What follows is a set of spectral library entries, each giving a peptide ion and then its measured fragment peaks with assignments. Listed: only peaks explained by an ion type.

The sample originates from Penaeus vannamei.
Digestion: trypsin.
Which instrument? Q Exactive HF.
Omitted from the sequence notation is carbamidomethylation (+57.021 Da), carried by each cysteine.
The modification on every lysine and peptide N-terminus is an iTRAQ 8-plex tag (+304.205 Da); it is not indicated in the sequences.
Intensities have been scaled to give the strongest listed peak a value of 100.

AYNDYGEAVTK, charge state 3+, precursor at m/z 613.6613
102.055 <21> "Imm-E" | 136.076 <100> "Imm-Y" | 258.108 <8> "internal-GEA" | 276.685 <9> "y2(2+)" | 336.116 <12> "internal-DYG" |
376.247 <34> "b1" | 451.315 <92> "y1" | 539.310 <26> "b2" | 552.364 <97> "y2" | 651.433 <25> "y3" |
653.352 <11> "b3" | 722.475 <12> "y4" | 768.382 <64> "b4" | 931.443 <21> "b5" | 988.469 <26> "b6" |
1117.506 <23> "b7" | 1188.547 <16> "b8"
Posterior probability: 99%

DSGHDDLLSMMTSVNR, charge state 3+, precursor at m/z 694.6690
104.053 <4> "Imm-M" | 110.072 <18> "Imm-H" | 175.119 <9> "y1" | 351.179 <8> "b4(2+)" | 408.692 <14> "b5(2+)" |
420.237 <11> "b1" | 457.196 <6> "b6-H2O(2+)" | 466.205 <100> "b6(2+)" | 475.261 <4> "y4" | 522.748 <18> "b7(2+)" |
564.297 <7> "b3" | 576.310 <9> "y5" | 613.800 <7> "b9-H2O(2+)" | 622.808 <3> "b9(2+)" | 707.351 <10> "y6" |
838.392 <8> "y7" | 925.423 <25> "y8" | 931.405 <4> "b6" | 1038.508 <9> "y9"
Posterior probability: 99%

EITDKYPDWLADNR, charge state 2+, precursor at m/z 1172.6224
112.087 <5> "Imm-R-NH3" | 136.076 <4> "Imm-Y" | 175.119 <20> "y1" | 272.135 <15> "y2-NH3" | 289.161 <100> "y2" |
404.188 <6> "y3" | 406.258 <6> "a1" | 434.253 <57> "b1" | 475.226 <10> "y4" | 519.341 <5> "a2" |
547.336 <17> "b2" | 588.306 <7> "y5" | 648.387 <6> "b3" | 763.412 <35> "b4" | 774.388 <72> "y6" |
785.930 <4> "b8(2+)" | 791.417 <8> "y10(2+)" | 986.469 <25> "y8" | 1149.527 <9> "y9" | 1163.624 <7> "p-H2O(2+)" |
1164.118 <13> "p-NH3(2+)" | 1195.716 <8> "b5" | 1330.780 <4> "a6" | 1358.776 <11> "b6" | 1570.856 <14> "b8" |
1581.829 <15> "y10" | 1797.896 <5> "y12"
Posterior probability: 99%